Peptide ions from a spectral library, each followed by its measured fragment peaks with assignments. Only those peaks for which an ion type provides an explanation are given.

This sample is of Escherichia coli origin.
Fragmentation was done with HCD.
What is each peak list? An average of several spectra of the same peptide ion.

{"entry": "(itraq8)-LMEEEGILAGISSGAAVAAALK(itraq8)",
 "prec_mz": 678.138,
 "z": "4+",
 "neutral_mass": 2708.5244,
 "mz": [101.072, 102.056, 104.054, 129.067, 143.083, 143.120, 157.135, 171.114, 185.130, 200.105, 214.120, 216.100, 242.152, 259.095, 287.138, 305.212, 418.298, 451.319, 549.339, 564.405, 635.443, 706.480, 777.520, 807.423, 876.588, 936.469, 947.628, 993.493, 1078.581, 1106.578, 1219.661, 1347.723],
 "intensity": [101, 253, 98, 67, 78, 199, 108, 108, 110, 66, 62, 79, 155, 203, 77, 192, 329, 1000, 182, 446, 295, 268, 318, 168, 102, 121, 64, 876, 90, 502, 59, 79],
 "annotation": ["internal-AG-CO", "immonium E", "immonium M", "internal-AG", "internal-AA", "internal-GI-CO", "internal-LA-CO", "internal-GI", "internal-LA", "internal-GAA", "internal-AAA", "internal-SGA", "internal-LAG", "internal-EE", "internal-SGAA", "whole tag", "b(1)", "y(1)", "b(2)", "y(2)", "y(3)", "y(4)", "y(5)", "b(4)", "y(6)", "b(5)", "y(7)", "b(6)", "a(7)", "b(7)", "b(8)", "b(10)"]}
Assignment confidence: 99%

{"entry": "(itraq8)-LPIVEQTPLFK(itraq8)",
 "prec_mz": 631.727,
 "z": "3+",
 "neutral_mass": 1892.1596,
 "mz": [101.072, 102.056, 183.151, 199.110, 201.126, 211.146, 212.105, 229.120, 230.115, 240.100, 258.111, 305.212, 310.215, 390.302, 404.767, 418.297, 439.259, 451.319, 598.389, 628.436, 711.474, 727.507, 808.528, 856.549, 909.577, 984.609],
 "intensity": [132, 148, 417, 38, 51, 253, 60, 117, 41, 127, 55, 189, 52, 83, 68, 1000, 53, 391, 347, 406, 92, 166, 295, 90, 35, 41],
 "annotation": ["immonium Q", "immonium E", "internal-PI-CO", "internal-TP", "internal-VE-CO", "internal-PI", "internal-QT-H2O", "internal-VE", "internal-QT", "internal-EQ-H2O", "internal-EQ", "whole tag", "internal-PIV", "a(1)", "y(4)^2+", "b(1)", "internal-PIVE", "y(1)", "y(2)", "b(3)", "y(3)", "b(4)", "y(4)", "b(5)", "y(5)", "b(6)"]}
Assignment confidence: 99%

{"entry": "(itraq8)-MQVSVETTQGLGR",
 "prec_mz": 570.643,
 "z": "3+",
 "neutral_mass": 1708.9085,
 "mz": [101.072, 102.056, 104.054, 158.093, 159.114, 169.098, 175.120, 187.109, 215.115, 229.119, 232.141, 305.211, 366.704, 402.248, 408.258, 436.252, 513.281, 530.307, 536.317, 564.311, 631.356, 663.381, 732.403, 750.412, 843.435, 861.446, 960.516, 1047.546],
 "intensity": [546, 304, 222, 200, 281, 88, 451, 162, 121, 84, 235, 343, 152, 453, 108, 1000, 129, 235, 122, 901, 275, 250, 754, 216, 135, 442, 162, 182],
 "annotation": ["immonium Q", "immonium E", "immonium M", "y(1)-NH3", "internal-VS-CO", "internal-VS-H2O", "y(1)", "internal-VS", "y(2)-NH3", "internal-VE", "y(2)", "whole tag", "y(7)^2+", "y(4)", "a(1)", "b(1)", "y(5)-NH3", "y(5)", "a(2)", "b(2)", "y(6)", "b(3)", "y(7)", "b(4)", "y(8)-H2O", "y(8)", "y(9)", "y(10)"]}
Assignment confidence: 99%

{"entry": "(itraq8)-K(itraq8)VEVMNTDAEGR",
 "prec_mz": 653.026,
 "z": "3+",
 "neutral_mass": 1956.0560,
 "mz": [102.056, 104.054, 158.094, 175.120, 215.115, 232.142, 305.211, 369.260, 418.794, 432.223, 483.316, 532.851, 547.252, 598.374, 647.357, 648.297, 655.394, 762.344, 893.384, 992.454, 1121.499, 1220.567],
 "intensity": [82, 98, 235, 342, 139, 805, 244, 1000, 388, 825, 903, 305, 117, 122, 117, 129, 118, 258, 333, 285, 263, 304],
 "annotation": ["immonium E", "immonium M", "y(1)-NH3", "y(1)", "y(2)-NH3", "y(2)", "whole tag", "b(1)^2+", "b(2)^2+", "y(4)", "b(3)^2+", "b(4)^2+", "y(5)", "b(5)^2+", "p-NH3^3+", "y(6)", "b(6)^2+", "y(7)", "y(8)", "y(9)", "y(10)", "y(11)"]}
Assignment confidence: 99%